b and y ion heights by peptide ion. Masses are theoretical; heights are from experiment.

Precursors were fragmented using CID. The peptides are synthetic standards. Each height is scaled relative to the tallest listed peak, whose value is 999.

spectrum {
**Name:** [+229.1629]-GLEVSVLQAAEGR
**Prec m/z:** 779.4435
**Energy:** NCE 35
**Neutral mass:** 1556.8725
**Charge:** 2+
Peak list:
232.140; 140 y2
287.192; 170 b1
361.183; 40 y3
372.704; 210 y7++
400.276; 270 b2
432.220; 60 y4
503.257; 170 y5
529.318; 999 b3
628.387; 460 b4
631.316; 140 y6
715.419; 480 b5
744.400; 370 y7
814.487; 699 b6
843.468; 240 y8
927.571; 500 b7
930.500; 809 y9
1029.569; 829 y10
1055.630; 420 b8
1126.667; 280 b9
1158.611; 440 y11
1197.704; 210 b10
1271.695; 130 y12
1326.747; 350 b11
1383.768; 150 b12
}

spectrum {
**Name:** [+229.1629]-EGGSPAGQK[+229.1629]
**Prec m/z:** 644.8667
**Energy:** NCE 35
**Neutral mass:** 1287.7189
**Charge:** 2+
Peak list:
316.700; 10 y4++
359.213; 270 b1
376.276; 380 y1
408.742; 10 y6++
416.234; 120 b2
473.256; 200 b3
504.334; 100 y2
560.288; 709 b4
561.356; 430 y3
632.393; 140 y4
657.341; 10 b5
728.378; 230 b6
729.446; 999 y5
785.399; 190 b7
816.478; 170 y6
873.499; 210 y7
913.458; 280 b8
930.521; 569 y8
}

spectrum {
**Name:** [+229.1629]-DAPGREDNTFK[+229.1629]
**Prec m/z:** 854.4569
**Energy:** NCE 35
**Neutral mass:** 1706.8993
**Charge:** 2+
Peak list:
345.197; 50 b1
376.276; 30 y1
416.234; 10 b2
523.344; 20 y2
570.308; 10 b4
598.317; 40 y8++
624.392; 10 y3
646.843; 20 y9++
682.362; 999 y10++
726.410; 10 b5
738.435; 200 y4
970.479; 150 b7
982.504; 20 y6
1292.680; 20 y9
1332.638; 20 b10
1363.717; 40 y10
}

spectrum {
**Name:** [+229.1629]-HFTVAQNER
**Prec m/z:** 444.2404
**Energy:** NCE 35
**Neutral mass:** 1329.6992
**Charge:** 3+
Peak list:
175.119; 120 y1
257.652; 50 b2++
273.635; 50 y4++
304.162; 50 y2
308.176; 639 b3++
309.154; 190 y5++
357.710; 320 b4++
358.688; 230 y6++
367.229; 300 b1
393.229; 380 b5++
409.212; 140 y7++
418.204; 420 y3
457.258; 120 b6++
482.746; 220 y8++
514.298; 210 b2
546.263; 609 y4
578.801; 110 b8++
615.345; 330 b3
617.300; 999 y5
714.414; 130 b4
716.369; 400 y6
785.451; 40 b5
817.416; 40 y7
}

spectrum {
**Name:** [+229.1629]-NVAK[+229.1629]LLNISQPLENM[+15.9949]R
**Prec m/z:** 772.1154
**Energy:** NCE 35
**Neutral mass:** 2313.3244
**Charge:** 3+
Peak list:
344.213; 91 b1
436.197; 454 y3
443.282; 91 b2
492.834; 545 b5++
549.376; 454 b6++
606.397; 999 b7++
662.939; 726 b8++
706.456; 363 b9++
770.485; 91 b10++
775.377; 272 y6
875.553; 91 b12++
936.532; 91 y14++
940.074; 272 b13++
990.467; 363 y8
997.096; 91 b14++
1217.594; 182 y10
}

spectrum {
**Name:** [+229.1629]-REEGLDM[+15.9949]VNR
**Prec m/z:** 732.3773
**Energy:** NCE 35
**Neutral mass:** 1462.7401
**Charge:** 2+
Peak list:
386.271; 83 b1
535.266; 416 y4
644.357; 250 b3
820.398; 166 y7
929.489; 999 b6
}

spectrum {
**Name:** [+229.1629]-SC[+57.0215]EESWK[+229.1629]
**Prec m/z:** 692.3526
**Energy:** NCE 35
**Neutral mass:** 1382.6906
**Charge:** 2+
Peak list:
317.202; 120 b1
376.276; 500 y1
477.233; 180 b2
534.255; 20 y6++
562.355; 290 y2
606.275; 999 b3
649.387; 829 y3
735.318; 559 b4
778.430; 430 y4
822.350; 300 b5
907.472; 190 y5
1008.429; 170 b6
1067.503; 240 y6
}

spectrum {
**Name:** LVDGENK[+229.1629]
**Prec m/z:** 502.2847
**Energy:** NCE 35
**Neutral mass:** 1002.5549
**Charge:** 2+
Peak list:
213.160; 290 b2
328.187; 180 b3
338.695; 10 y4++
376.276; 330 y1
385.208; 90 b4
396.208; 539 y5++
445.743; 230 y6++
490.319; 839 y2
514.251; 150 b5
619.361; 140 y3
628.294; 220 b6
676.383; 300 y4
791.410; 999 y5
890.478; 20 y6
}

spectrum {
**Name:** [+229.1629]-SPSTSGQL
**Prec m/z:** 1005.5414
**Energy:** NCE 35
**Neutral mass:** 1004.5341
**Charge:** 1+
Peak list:
317.182; 100 y3
501.287; 100 b3
505.262; 50 y5
602.335; 170 b4
689.346; 999 y7
746.388; 200 b6
874.447; 849 b7
}

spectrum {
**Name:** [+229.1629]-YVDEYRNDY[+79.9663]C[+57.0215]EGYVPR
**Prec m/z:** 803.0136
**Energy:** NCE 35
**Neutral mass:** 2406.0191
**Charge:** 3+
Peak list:
272.172; 260 y2
371.240; 120 y3
393.234; 70 b1
492.302; 70 b2
528.272; 170 b6++
534.303; 50 y4
562.218; 20 y8++
585.293; 220 b7++
591.325; 360 y5
607.329; 959 b3
619.731; 10 y9++
642.807; 819 b8++
676.753; 20 y10++
720.367; 70 y6
736.371; 709 b4
754.803; 140 y11++
764.321; 340 b9++
836.335; 999 y12++
844.337; 50 b10++
880.398; 100 y7
899.435; 120 b5
900.856; 330 y13++
908.858; 330 b11++
937.369; 190 b12++
958.369; 60 y14++
1007.904; 70 y15++
1018.900; 569 b13++
1055.536; 60 b6
1068.435; 559 b14++
1116.961; 110 b15++
1123.428; 380 y8
1169.579; 10 b7
1238.455; 60 y9
1284.606; 30 b8
1352.498; 90 y10
}

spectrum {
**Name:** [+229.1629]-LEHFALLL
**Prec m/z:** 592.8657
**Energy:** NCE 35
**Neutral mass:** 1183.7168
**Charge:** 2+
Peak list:
245.186; 10 y2
378.716; 70 b4++
414.234; 480 b5++
470.776; 999 b6++
527.318; 559 b7++
609.356; 40 b3
756.424; 20 b4
827.461; 50 b5
940.545; 40 b6
}

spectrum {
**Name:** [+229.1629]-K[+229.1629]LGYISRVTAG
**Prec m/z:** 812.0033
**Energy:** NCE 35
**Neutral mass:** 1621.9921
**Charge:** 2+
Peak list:
517.344; 41 b5++
587.428; 102 b1
590.326; 20 y6
638.911; 102 b7++
688.445; 20 b8++
700.512; 61 b2
703.410; 224 y7
738.969; 41 b9++
774.487; 999 b10++
920.597; 20 b4
923.495; 41 y9
1036.579; 61 y10
}

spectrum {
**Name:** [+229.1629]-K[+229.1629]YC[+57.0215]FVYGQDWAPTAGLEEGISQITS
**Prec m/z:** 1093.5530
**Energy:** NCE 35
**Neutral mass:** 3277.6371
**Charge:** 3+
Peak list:
535.272; 10 y5
578.833; 30 b5++
660.365; 30 b6++
688.875; 10 b7++
752.905; 50 b8++
810.418; 160 b9++
834.420; 10 y8
903.458; 330 b10++
938.976; 999 b11++
963.463; 20 y9
987.503; 10 b12++
1038.027; 60 b13++
1057.590; 30 b4
1073.545; 70 b14++
1076.547; 20 y10
1133.568; 40 y11
1158.598; 90 b16++
1204.606; 20 y12
1223.119; 70 b17++
1287.641; 60 b18++
1316.151; 50 b19++
1372.693; 200 b20++
1402.706; 210 y14
1416.209; 30 b21++
1473.743; 50 y15
1480.239; 50 b22++
1536.781; 20 b23++
}

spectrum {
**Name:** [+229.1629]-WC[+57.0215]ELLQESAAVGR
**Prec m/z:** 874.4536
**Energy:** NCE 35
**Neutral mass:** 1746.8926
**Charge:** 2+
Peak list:
331.209; 210 y3
402.246; 60 y4
416.250; 180 b1
473.283; 90 y5
560.315; 490 y6
576.280; 230 b2
586.817; 10 y11++
689.358; 330 y7
705.323; 529 b3
817.416; 190 y8
818.407; 679 b4
930.500; 240 y9
931.491; 719 b5
1043.584; 300 y10
1059.549; 999 b6
1172.627; 649 y11
1188.592; 220 b7
1275.624; 40 b8
1332.658; 240 y12
1346.661; 60 b9
1417.698; 90 b10
1516.767; 60 b11
1573.788; 110 b12
}